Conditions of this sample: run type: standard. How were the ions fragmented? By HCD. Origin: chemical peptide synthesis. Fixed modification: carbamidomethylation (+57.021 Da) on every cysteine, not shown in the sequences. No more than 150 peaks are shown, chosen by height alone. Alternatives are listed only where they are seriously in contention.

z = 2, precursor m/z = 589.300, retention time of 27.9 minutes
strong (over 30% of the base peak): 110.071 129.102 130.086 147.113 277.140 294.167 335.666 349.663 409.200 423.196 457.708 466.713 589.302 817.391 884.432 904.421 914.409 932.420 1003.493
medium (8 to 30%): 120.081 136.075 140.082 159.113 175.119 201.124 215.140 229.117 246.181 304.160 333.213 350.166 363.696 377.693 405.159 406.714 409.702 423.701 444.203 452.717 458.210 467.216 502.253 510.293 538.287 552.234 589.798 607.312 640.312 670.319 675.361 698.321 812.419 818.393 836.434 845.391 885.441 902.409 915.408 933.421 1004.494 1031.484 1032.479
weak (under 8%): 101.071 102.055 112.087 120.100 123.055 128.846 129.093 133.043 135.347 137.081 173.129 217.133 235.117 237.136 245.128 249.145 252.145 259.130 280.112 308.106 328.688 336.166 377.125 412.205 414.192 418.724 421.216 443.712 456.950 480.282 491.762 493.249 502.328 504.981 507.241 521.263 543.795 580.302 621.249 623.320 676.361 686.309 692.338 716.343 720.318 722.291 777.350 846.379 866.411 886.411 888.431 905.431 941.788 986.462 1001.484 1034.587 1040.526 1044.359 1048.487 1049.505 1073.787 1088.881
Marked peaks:
y1 +K: 147.113
y2 +V: 246.181
y3 +S: 333.213
y4 +F: 480.282
y5 +C: 640.312
y7 +PF: 884.432
y8 +R: 1040.526
b2 +HR: 294.167
b4 +PF: 538.287
b5 +C: 698.321
b5++: 349.663
b6 +F: 845.391
b6++: 423.196
b7 +S: 932.420
b7++: 466.713
b8 +V: 1031.484
y1-H2O: 129.102
y1-NH3: 130.086
b2-NH3: 277.140
b4-NH3: 521.263
b6-H2O++: 414.192
b7-H2O: 914.409
b7-H2O++: 457.708
b8-H2O++: 507.241
a4: 510.293
a5: 670.319
a6: 817.391
a7: 904.421
a8: 1003.493
parent++: 589.302
PF-CO internal: 217.133
PF internal: 245.128
FC-CO internal: 280.112
FC internal: 308.106
PFC internal: 405.159
imm(H): 110.071
imm(R-NH3): 112.087
imm(F): 120.081
imm(C(cam)): 133.043
b5++ 13C: 350.166
b6++ 13C: 423.701
b7-H2O++ 13C: 458.210
b7++ 13C: 467.216
parent++ 13C: 589.798
a6 13C: 818.393
y7 13C: 885.441
a7 13C: 905.431
b7-H2O 13C: 915.408
b7 13C: 933.421
a8 13C: 1004.494
b8 13C: 1032.479
Hits:
* HRPFCFSVK (prob. 99%)
Mods: only the fixed ones; Chemical formula: C54H80N16O12S; Calculated mass: 1176.5862 Da; Backbone bonds with an ion: 7 of 8; Residues whose order the peaks leave open: P3-F4